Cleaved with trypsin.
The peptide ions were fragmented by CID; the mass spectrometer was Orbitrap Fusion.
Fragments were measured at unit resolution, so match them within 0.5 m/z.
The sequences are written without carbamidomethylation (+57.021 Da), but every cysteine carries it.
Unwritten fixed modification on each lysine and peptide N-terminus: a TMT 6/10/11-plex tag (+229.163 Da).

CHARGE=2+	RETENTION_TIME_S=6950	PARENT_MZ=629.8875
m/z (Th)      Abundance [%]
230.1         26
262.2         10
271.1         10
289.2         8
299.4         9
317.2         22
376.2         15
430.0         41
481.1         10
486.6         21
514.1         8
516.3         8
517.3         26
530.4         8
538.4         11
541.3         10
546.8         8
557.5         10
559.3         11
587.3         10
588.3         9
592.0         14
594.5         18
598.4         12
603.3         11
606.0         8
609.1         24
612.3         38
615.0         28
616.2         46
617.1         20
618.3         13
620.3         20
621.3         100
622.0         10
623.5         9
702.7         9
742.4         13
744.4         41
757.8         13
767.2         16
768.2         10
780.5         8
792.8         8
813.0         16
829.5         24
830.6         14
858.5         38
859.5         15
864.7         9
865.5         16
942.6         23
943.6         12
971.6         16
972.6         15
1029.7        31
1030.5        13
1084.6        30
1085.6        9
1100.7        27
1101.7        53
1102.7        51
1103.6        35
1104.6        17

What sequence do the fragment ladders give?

The neutral mass calculated from the precursor m/z 629.8875 and charge 2+ is 1257.760 Da.

The y series goes from the C-terminus, and its starting value is water plus a proton (19.018):
y ion 742.4: +723.4 = an unresolved gap
y ion 829.5: +87.1 = S
y ion 942.6: +113.1 = L/I
Last y ion to MH+: 316.2 = S with the terminal +229.16

The b ions, taken from the N-terminus, build up from a proton (1.007):
b1 317.2: +316.2 = S with the terminal +229.16
b3 517.3: +200.1 = possibly A + E, or L/I + S, or T + V (order not shown)
b5 744.4: +227.1 = possibly A + R, or L/I + N, or Q + V (order not shown)
b6 858.5: +114.1 = N
b7 971.6: +113.1 = L/I
b8 1084.6: +113.0 = L/I
End of the b ladder to MH+ - H2O: 156.2 = R

Partial sequence: SLS[227.1 Da]NLLR. Any L could be I.

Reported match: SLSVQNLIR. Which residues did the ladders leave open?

The gap of 227.1 is VQ, calculated 227.127.
The peptide's calculated mass is 1257.761 Da.

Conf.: 99%
Peak assignments: 621.3 (precursor-18^2) | 744.4 (b5) | 858.5 (b6) | 1084.6 (b8) | 517.3 (b3) | 829.5 (y7) | 942.6 (y8) | 317.2 (b1) | 971.6 (b7) | 859.5 (b6 iso1) | 830.6 (y7 iso1) | 742.4 (y6) | 943.6 (y8 iso1) | 598.4 (b4-18) | 271.1 (y2-17) | 1085.6 (b8 iso1) | 289.2 (a1)